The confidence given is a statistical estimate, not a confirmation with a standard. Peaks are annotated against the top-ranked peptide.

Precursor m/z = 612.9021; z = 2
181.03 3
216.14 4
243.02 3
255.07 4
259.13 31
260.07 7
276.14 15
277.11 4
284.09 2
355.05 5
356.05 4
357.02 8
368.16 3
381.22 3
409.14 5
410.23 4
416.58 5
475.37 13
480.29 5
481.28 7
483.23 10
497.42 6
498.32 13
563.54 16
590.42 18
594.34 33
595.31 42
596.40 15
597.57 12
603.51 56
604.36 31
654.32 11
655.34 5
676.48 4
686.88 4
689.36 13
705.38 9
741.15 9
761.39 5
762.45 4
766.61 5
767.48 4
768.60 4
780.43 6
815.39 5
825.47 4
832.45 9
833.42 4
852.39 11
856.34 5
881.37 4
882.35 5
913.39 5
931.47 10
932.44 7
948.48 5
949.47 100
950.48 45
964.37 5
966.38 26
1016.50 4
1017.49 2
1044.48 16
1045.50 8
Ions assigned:
181.03 → y1 +R(+6.02)
705.38 → y7
852.39 → y8 +F
949.47 → y9 +P
475.37 → y9++
276.14 → b2 +IR(+6.02)
761.39 → b7
832.45 → b8 +A
931.47 → b9 +V
1044.48 → b10 +L
259.13 → b2-NH3
815.39 → b8-NH3
913.39 → b9-H2O
603.51 → p-H2O++
833.42 → b8 M+1
950.48 → y9 M+1
1045.50 → b10 M+1
Best match: IR(+6.02)PFAVAAVLR(+6.02) (very strong, 99%)
Chemical formula: C45[13C]12H97N17O12
Calculated mass: 1223.7905 Da
Precursor error: -0.7 ppm
Matched intensity: 46%
Bonds covered: 7 of 10
Source protein: Phenylalanine--tRNA ligase beta subunit (FARSB, Q9NSD9)
Location: 117-127
Organism: Homo sapiens
Neutral mass: 1223.790 Da
Order taken from the database: I1-R2, A5-A7

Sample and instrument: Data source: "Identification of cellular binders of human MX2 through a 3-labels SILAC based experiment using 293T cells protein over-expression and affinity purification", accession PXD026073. Organism of origin: Homo sapiens. Sample details: strain: 293T; material: cell lysate; extract: streptavidin affinity purification. Protease used: trypsin. Analysis was carried out on LTQ Orbitrap Velos. The fragment scans are low resolution (about ±0.5 m/z).